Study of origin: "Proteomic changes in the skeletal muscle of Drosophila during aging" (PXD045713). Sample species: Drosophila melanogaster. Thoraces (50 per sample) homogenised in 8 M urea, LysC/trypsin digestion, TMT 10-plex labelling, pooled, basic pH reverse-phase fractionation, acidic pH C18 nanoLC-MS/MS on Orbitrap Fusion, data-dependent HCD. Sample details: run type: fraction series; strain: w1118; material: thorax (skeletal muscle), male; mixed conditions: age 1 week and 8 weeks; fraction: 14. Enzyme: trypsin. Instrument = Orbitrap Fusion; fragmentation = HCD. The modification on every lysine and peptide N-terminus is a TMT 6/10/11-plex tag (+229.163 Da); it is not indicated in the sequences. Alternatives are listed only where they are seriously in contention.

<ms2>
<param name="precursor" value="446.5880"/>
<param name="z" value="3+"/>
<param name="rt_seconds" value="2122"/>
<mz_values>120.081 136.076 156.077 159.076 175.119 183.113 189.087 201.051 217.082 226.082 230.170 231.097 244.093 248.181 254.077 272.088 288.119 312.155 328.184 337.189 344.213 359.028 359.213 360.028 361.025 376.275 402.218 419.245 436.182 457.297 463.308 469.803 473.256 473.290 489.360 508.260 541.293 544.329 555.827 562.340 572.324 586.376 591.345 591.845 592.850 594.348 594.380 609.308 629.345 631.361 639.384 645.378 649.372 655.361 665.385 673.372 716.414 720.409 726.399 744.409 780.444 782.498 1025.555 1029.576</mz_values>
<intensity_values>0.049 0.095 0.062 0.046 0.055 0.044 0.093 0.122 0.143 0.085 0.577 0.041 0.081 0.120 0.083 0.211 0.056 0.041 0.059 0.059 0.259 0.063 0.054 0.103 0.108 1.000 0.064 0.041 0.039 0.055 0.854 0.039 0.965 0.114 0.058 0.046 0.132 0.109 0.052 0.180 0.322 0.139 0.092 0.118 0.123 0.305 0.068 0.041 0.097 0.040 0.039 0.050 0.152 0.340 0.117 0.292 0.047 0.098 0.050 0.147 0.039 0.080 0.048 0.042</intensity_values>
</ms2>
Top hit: NEVTAMSK (prob. 0.99)
Modified residues: only the fixed ones
Molecular formula: C51[13C]8H102N12[15N]2O18S
Monoisotopic mass: 1336.7426 Da
Mass error: -0.3 ppm
Matched intensity: 58%
Bonds covered: 7 of 7
Residues the ladder does not order: none
Peak identities: cleaved tag 230.170; b1 344.213; y1 376.275; y2 463.308; b2 473.256; a3 544.329; b3 572.324; y3 594.348; a4 645.378; b4-H2O 655.361; y4 665.385; b4 673.372; a5 716.414; b5-H2O 726.399; b5 744.409